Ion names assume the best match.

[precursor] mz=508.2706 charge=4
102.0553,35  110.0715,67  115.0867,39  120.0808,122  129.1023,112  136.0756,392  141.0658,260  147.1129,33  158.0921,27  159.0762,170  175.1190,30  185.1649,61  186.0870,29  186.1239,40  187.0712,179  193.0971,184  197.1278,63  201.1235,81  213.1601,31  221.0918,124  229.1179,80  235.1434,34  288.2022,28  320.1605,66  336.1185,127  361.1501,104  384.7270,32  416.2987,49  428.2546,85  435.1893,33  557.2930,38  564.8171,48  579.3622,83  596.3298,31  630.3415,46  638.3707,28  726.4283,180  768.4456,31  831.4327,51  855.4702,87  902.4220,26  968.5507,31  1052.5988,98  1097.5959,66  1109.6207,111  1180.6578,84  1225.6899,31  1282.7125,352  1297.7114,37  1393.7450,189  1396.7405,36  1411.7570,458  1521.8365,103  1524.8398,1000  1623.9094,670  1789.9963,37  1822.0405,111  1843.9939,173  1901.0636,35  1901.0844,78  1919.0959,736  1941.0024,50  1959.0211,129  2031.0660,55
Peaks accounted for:
147.1129 y1+
416.2987 y3+
579.3622 y4+
726.4283 y5+
855.4702 y6+
968.5507 y7+
1097.5959 y8+
1225.6899 y9+
1282.7125 y10+
1411.7570 y11+
1524.8398 y12+
1623.9094 y13+
596.3298 y14+++
1843.9939 y15+
1959.0211 y16+
187.0712 b2+
129.1023 y1-H2O+
1393.7450 y11-H2O+
1941.0024 y16-H2O+
159.0762 a2+
185.1649 internal-VL-CO
186.1239 internal-GK
193.0971 internal-GY-CO
213.1601 internal-VL
221.0918 internal-GY
320.1605 internal-GYV
336.1185 internal-DGY
435.1893 internal-DGYV
102.0553 Imm-E
120.0808 Imm-F
136.0756 Imm-Y
Best match: ADGYVLEGKELEFYLRK, high
Modified residues: none | Elemental formula: C94H144N22O28 | Calculated monoisotopic mass: 2029.0520 Da | Precursor error: +0.6 ppm | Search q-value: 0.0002 | Protein match: Small ribosomal subunit protein eS8 (RPS8, P62241) | Location: 185-201 | Protein's organism: Homo sapiens | Neutral mass: 2029.053 Da

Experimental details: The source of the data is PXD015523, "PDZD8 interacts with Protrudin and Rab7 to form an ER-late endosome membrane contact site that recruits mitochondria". Sample: Homo sapiens. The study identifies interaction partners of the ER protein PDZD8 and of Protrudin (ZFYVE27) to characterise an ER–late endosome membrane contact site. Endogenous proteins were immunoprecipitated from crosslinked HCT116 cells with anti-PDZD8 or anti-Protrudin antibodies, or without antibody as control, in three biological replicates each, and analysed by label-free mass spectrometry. Recorded for this sample: strain: HCT116; material: cells; treatment: DSP crosslinking; extract: immunoprecipitation, on-bead tryptic digest. Protease: trypsin. Spectrometer: Q Exactive Plus. These are deconvoluted peaks, so an ion of higher charge, the precursor included, can appear at its 1+ m/z.